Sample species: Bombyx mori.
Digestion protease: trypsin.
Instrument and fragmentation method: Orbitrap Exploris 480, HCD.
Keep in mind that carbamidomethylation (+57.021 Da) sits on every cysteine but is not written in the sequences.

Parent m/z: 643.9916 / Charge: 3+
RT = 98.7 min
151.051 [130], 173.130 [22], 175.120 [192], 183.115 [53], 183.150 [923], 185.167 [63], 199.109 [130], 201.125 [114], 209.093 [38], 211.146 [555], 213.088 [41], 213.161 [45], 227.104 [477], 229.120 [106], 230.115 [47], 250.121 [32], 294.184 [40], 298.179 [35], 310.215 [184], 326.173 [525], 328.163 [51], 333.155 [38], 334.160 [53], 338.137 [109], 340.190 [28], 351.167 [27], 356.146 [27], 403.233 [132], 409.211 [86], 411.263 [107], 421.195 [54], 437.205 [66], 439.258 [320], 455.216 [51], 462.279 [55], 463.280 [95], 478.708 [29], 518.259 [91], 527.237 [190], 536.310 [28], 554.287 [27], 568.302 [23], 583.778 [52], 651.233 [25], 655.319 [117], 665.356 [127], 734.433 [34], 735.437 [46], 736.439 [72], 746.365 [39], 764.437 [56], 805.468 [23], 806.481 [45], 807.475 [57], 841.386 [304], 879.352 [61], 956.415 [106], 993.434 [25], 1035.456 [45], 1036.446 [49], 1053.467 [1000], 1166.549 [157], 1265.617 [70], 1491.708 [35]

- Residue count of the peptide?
  The peptide is 17 residues long.

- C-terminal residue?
  R, that is, arginine.

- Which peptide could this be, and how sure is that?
  PIVEPEVLPDGEHDLDR
Certainty: firm, 99%

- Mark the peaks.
  - 1053.467: y9
- 183.150: a2
- 211.146: b2
- 326.173: int(VEP)
- 227.104: int(EP)
- 439.258: b4
- 841.386: y7
- 175.120: y1
- 527.237: y9 2+
- 310.215: b3
- 1166.549: y10
- 403.233: y3
- 199.109: int(EP-CO)
- 665.356: b6
- 655.319: y5
- 201.125: int(VE-CO)
- 338.137: int(EPE-H2O)
- 411.263: a4
- 229.120: int(VE)
- 956.415: y8
- 518.259: y4
- 1265.617: y11
- 185.167: int(IV-CO)
- 421.195: y7 2+
- 583.778: y10 2+
- 328.163: y5 2+
- 455.216: int(VEPE)
- 1036.446: y9-NH3
- 1035.456: y9-H2O
- 213.161: int(IV)
- 213.088: int(PD)
- 746.365: y13 2+
- 209.093: int(EP-H2O)
- 1491.708: y13
- 478.708: y8 2+
- 536.310: b5
- 356.146: int(EPE)

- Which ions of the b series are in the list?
  b2, b3, b4, b5 and b6.

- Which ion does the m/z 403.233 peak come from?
  The m/z 403.233 peak is y3, meaning the last 3 residues (LDR), charge 1+.

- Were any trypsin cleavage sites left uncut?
  Zero.